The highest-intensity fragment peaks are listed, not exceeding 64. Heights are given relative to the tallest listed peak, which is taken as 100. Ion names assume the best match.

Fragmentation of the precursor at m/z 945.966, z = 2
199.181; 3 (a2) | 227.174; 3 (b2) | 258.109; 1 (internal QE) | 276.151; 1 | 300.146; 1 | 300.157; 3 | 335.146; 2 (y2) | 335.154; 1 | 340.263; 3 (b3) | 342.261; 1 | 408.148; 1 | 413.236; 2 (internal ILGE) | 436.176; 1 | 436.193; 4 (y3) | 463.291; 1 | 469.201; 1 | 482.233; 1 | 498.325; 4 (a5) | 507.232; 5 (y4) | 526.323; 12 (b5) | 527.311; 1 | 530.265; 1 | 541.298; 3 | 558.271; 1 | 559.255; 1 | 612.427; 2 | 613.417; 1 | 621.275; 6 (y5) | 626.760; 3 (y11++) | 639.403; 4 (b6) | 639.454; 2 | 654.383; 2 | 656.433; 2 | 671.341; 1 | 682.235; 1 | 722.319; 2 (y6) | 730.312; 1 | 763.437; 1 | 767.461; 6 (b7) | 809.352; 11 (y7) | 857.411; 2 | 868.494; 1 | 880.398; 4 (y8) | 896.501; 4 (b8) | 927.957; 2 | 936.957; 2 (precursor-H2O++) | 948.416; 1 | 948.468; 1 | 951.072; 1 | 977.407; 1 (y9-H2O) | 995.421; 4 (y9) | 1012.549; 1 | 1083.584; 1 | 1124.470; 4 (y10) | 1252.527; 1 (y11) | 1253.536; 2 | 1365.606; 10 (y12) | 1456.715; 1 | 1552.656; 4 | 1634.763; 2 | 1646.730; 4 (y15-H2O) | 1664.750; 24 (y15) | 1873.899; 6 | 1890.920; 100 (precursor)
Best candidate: LILGELQEDASTNATC(+57.02)R
Probability correct: 99%
Modifications: carbamidomethylation on C16 | Intensity explained: 79% | Protein match: Uncharacterized protein ANR2 (ANR2, P36090) | Position in protein: 362-378 | Species: Saccharomyces cerevisiae | Order not fixed by the main ion series: G4-E5, C16-R17

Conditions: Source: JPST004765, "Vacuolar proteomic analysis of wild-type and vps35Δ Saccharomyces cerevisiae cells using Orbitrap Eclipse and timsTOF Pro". Sample origin: Saccharomyces cerevisiae. Vacuoles isolated from stationary-phase yeast cells; label-free LC-MS/MS acquired on Orbitrap Eclipse and timsTOF Pro for cross-validation. Recorded for this sample: strain: BY4741; material: isolated vacuoles; genotype: wild type; time: stationary phase. Digestion protease: trypsin.